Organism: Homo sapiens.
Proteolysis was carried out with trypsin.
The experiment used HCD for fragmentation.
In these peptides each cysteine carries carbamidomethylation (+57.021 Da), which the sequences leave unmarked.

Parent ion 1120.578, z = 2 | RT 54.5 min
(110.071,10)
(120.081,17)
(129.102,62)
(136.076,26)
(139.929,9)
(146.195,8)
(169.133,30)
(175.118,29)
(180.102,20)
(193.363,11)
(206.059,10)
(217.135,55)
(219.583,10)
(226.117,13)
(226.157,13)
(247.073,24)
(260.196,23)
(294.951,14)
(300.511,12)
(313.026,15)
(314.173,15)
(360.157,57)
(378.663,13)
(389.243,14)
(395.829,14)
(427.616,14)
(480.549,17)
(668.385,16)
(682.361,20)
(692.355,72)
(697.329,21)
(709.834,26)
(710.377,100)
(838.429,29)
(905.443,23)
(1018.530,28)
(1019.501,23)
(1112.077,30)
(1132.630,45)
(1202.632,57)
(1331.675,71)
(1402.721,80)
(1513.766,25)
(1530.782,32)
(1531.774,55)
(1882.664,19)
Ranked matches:
1. [-17.0265]-QLEDKLQAEALLQQMEELK	90%
PTMs: cyclisation to pyroglutamate on the N-terminus | Molecular formula: C97H162N24O34S | Calculated mass: 2239.1406 Da | Cleavages seen: 8 of 18 | Protein match: Trichoplein keratin filament-binding protein (TCHP, Q9BT92) | Residues: 210-228 | Species: Homo sapiens | Order not fixed by the main ion series: Q1-L6, A10-L11, Q13-E16, L18-K19
Assigned peaks: 260.20: y2, 389.24: y3, 905.44: y7, 1018.53: y8, 1202.63: y10, 1331.68: y11, 1402.72: y12, 1530.78: y13, 710.38: b6, 838.43: b7, 129.10: y1-H2O, 1513.77: y13-NH3, 692.36: b6-H2O, 1112.08: prec-NH3++, 314.17: internal EAL, 1531.77: y13 iso1